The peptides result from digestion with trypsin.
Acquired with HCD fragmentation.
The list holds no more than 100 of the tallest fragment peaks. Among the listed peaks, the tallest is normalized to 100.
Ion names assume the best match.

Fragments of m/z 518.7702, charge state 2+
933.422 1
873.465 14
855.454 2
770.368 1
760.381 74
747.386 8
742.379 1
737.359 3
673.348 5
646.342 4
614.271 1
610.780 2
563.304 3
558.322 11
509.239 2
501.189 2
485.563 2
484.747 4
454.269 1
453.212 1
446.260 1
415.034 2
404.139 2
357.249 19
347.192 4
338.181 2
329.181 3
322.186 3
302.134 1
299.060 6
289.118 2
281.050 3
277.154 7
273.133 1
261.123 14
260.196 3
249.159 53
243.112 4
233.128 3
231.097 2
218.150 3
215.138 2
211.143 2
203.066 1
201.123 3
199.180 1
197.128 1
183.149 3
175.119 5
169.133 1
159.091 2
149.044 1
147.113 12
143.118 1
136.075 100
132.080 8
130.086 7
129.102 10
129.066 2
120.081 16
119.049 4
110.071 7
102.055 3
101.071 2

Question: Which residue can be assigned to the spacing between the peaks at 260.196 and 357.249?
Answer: Difference 97.053, in line with proline (P) (residue mass 97.053).

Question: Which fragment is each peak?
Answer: 147.11 = y1 +K; 260.20 = y2 +L; 357.25 = y3 +P; 558.32 = y5 +SN; 673.35 = y6 +D; 760.38 = y7 +S; 873.47 = y8 +L; 277.15 = b2 +YL; 129.10 = y1-H2O; 130.09 = y1-NH3; 454.27 = y4-NH3; 855.45 = y8-H2O; 249.16 = a2; 183.15 = int PL-CO; 201.12 = int LS; 203.07 = int SD; 211.14 = int PL; 404.14 = int SDSN; 136.08 = imm. Y

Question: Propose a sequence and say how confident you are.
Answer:
* YLSDSNPLK, probability 99%

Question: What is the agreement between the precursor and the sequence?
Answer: Calculated m/z 518.7691 implies an error of +2.1 ppm.

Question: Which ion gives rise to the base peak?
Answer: m/z 136.075 corresponds to imm. Y, i.e. the immonium ion of tyrosine.